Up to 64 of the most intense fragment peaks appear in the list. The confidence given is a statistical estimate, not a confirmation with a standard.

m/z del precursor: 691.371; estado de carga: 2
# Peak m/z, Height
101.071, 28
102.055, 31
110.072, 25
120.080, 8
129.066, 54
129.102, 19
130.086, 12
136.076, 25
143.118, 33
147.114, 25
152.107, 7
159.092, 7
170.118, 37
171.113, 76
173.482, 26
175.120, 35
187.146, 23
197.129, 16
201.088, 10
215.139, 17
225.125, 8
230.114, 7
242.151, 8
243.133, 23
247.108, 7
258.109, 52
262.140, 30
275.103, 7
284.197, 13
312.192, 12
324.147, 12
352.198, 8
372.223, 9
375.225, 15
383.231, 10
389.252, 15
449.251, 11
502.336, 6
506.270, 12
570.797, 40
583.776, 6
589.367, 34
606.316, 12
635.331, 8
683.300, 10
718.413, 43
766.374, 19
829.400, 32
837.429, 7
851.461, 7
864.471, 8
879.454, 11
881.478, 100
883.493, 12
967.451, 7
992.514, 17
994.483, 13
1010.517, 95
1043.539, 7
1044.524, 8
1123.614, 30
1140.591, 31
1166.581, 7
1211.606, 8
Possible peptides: {"VAAPK(+86.04)HWMLDK": "fairly confident"}
Modifications: hydroxyisobutyrylation on K5
Molecular formula: C64H100N16O16S
Calculated mass: 1380.7224 Da
Matched intensity: 33%
Cleavages seen: 8 of 10
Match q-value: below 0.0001
From protein: Small ribosomal subunit protein eS4 (Rps4x, P62702)
Protein positions: 12-22
Residues whose order the peaks leave open: V1-A2, H6-W7
Fragment ions: 147.114 y1 | 262.140 y2 | 375.225 y3 | 506.270 y4 | 829.400 y6 | 1043.539 y7 | 1140.591 y8 | 570.797 y8 2+ | 606.316 y9 2+ | 171.113 b2 | 242.151 b3 | 129.102 y1-H2O | 130.086 y1-NH3 | 143.118 a2 | 383.231 APK(+86.04) internal | 449.251 PK(+86.04)H internal | 635.331 PK(+86.04)HW internal | 766.374 PK(+86.04)HWM internal | 879.454 PK(+86.04)HWML internal | 110.072 H immonium | 159.092 W immonium

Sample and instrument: Organism(s): Mus musculus. Proteolysis was carried out with trypsin. Recorded with HCD fragmentation (instrument: Q Exactive Plus).